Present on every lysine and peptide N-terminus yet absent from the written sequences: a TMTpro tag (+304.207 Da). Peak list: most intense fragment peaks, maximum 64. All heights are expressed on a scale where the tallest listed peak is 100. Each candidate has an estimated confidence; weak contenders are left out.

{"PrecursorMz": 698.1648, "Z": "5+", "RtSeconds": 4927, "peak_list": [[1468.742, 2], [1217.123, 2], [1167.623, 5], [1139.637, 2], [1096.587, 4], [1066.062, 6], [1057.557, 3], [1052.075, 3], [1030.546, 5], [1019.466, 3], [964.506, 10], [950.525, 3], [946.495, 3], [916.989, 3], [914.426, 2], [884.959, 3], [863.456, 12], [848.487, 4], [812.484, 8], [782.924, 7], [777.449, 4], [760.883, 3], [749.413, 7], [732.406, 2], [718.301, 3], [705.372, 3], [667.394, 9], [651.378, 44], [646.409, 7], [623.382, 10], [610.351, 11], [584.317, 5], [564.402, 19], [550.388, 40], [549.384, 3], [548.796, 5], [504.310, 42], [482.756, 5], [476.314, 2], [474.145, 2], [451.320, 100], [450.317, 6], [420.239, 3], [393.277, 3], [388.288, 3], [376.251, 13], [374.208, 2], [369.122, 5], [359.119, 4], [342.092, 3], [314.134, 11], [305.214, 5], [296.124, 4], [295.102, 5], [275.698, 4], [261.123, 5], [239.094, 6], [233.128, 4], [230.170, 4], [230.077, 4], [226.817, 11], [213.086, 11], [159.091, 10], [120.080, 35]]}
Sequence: AQFPDTPYIARPGNINAWDNEDFVK 99%
Mass error: +0.3 ppm; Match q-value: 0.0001; Measured neutral mass: 3485.788 Da
Fragment matches: {"120.080": "immonium F", "159.091": "immonium W", "213.086": "int. PD", "230.077": "int. DN", "233.128": "int. PY-CO", "261.123": "int. PY", "275.698": "y2^2", "296.124": "int. PDT-H2O", "305.214": "intact tag", "314.134": "int. PDT", "359.119": "int. DNE", "374.208": "int. PYI", "376.251": "b1", "451.320": "y1", "474.145": "int. DNED", "476.314": "a2", "504.310": "b2", "550.388": "y2", "623.382": "a3", "651.378": "b3", "782.924": "b11^2", "812.484": "y4", "863.456": "b5", "916.989": "b14^2", "946.495": "b6-H2O", "964.506": "b6", "1030.546": "b16^2", "1057.557": "b17-NH3^2", "1066.062": "b17^2"}

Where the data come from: The proteins had been digested by trypsin. The spectra were recorded on Orbitrap Fusion Lumos.